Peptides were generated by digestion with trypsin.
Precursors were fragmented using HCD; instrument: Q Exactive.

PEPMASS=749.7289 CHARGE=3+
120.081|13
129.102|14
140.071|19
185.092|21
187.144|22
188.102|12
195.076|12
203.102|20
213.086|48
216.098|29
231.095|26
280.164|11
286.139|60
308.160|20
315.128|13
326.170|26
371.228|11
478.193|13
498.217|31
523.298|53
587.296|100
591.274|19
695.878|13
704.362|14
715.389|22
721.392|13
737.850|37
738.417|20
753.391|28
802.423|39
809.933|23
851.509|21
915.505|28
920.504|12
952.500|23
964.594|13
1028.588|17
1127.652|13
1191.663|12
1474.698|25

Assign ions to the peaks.
587.30 -> y5, 715.39 -> y6 +K, 802.42 -> y7 +S, 915.51 -> y8 +L, 1028.59 -> y9 +L, 1191.66 -> y10 +Y, 695.88 -> y12++ +AQ, 753.39 -> y13++ +D, 809.93 -> y14++ +I, 952.50 -> y17++ +GDL, 231.10 -> b2 +ET, 523.30 -> y5-CH4SO, 851.51 -> y8-CH4SO, 964.59 -> y9-CH4SO, 1127.65 -> y10-CH4SO, 721.39 -> y13-CH4SO++, 920.50 -> y17-CH4SO++, 213.09 -> b2-H2O, 326.17 -> b3-H2O, 498.22 -> b5-H2O, 203.10 -> a2, 286.14 -> internal-IGD, 315.13 -> internal-DAQ, 478.19 -> internal-DAQY

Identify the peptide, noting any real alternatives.
ETIGDLIDAQYLLSKPPM[+15.9949]AR [very strong, 99%]